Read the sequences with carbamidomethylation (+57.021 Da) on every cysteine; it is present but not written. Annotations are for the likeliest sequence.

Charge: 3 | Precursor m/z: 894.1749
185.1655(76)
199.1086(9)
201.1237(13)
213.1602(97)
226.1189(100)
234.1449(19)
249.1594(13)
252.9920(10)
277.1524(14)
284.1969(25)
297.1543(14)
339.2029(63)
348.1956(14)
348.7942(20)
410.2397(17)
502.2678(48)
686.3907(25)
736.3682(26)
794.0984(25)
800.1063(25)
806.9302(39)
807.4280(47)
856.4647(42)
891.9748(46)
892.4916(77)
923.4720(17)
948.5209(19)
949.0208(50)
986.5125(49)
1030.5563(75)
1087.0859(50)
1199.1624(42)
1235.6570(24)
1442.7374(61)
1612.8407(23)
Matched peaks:
mz,ion
185.17,a2
201.12,int. IS
213.16,b2
226.12,int. PQ
234.14,y2
249.16,int. LY-CO
277.15,int. LY
284.20,b3
297.15,int. APQ
339.20,int. PQL
410.24,int. APQL
502.27,int. PQLY
686.39,int. PQLYIA
736.37,y7
806.93,y16++
807.43,y16++ isotope
856.46,y17++
891.97,y18++
948.52,y19++
986.51,y9
1199.16,y23++
1442.74,y14
1612.84,y16
Best candidate: IVAPQLYIAVGISGAIQHLAGMKDSK
Est. probability: 0.90
Modifications: none; Molecular formula: C121H202N32O34S; Error: +9.2 ppm; Intensity explained: 70%; Backbone bonds with an ion: 10 of 25; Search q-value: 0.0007; Precursor neutral mass: 2679.503 Da; Order not fixed by the main ion series: I1-V2, P4-Y7, G11-I12, S13-Q17, H18-L19, A20-D24, S25-K26

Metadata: The sample was digested using trypsin. Acquisition instrument: Q Exactive.